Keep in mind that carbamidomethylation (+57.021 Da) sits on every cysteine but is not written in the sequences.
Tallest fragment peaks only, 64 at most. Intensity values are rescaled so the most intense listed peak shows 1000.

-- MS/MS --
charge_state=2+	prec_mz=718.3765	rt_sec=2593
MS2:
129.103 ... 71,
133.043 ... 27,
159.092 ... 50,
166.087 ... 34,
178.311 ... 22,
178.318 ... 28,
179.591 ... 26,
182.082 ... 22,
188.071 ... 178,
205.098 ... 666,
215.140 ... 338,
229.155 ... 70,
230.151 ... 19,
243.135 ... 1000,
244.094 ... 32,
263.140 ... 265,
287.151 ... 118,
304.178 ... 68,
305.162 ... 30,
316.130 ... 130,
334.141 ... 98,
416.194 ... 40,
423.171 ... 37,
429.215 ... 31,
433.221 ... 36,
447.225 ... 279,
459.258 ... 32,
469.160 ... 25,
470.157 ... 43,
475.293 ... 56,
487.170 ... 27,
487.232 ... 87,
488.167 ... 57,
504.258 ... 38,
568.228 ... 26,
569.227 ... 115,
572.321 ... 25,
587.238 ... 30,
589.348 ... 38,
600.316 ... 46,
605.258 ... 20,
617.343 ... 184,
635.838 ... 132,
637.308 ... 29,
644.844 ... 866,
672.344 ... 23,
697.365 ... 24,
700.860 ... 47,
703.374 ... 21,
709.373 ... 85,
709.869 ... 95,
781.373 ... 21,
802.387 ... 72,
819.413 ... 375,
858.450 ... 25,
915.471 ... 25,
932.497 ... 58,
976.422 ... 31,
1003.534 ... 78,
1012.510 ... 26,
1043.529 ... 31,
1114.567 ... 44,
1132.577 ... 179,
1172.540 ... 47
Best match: FREALPGSGQARF, confident, 99%
PTMs: none
Calculated mass: 1434.7368 Da
Intensity explained: 41%
Backbone bonds with an ion: 10 of 12
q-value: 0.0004
Species: Homo sapiens
Observed mass: 1434.738 Da
Residues whose order the peaks leave open: P6-S8
Assigned peaks:
m/z 644.844: y12 2+
m/z 819.413: y8
m/z 617.343: b5
m/z 1132.577: y11
m/z 635.838: b12 2+
m/z 287.151: b2-NH3
m/z 709.869: p-NH3 2+
m/z 487.232: b4-NH3
m/z 709.373: p-H2O 2+
m/z 1003.534: y10
m/z 802.387: y8-NH3
m/z 304.178: b2
m/z 932.497: y9
m/z 600.316: b5-NH3
m/z 1114.567: b11
m/z 416.194: b3-NH3
m/z 589.348: a5
m/z 504.258: b4
m/z 433.221: b3
m/z 166.087: y1
m/z 1043.529: b10
m/z 305.162: y2-NH3
m/z 915.471: b9
m/z 858.450: b8
m/z 697.365: b6-NH3

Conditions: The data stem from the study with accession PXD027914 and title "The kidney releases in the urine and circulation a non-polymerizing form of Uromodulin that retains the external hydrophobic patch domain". The biological material was derived from Homo sapiens. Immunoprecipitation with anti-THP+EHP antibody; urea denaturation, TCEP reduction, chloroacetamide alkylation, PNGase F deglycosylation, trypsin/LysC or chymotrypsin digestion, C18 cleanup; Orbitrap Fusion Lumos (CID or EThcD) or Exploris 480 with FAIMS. Conditions of this sample: method: Orbitrap Fusion Lumos, chymotrypsin digest, EThcD. Proteolysis was carried out with chymotrypsin. Acquired with HCD fragmentation.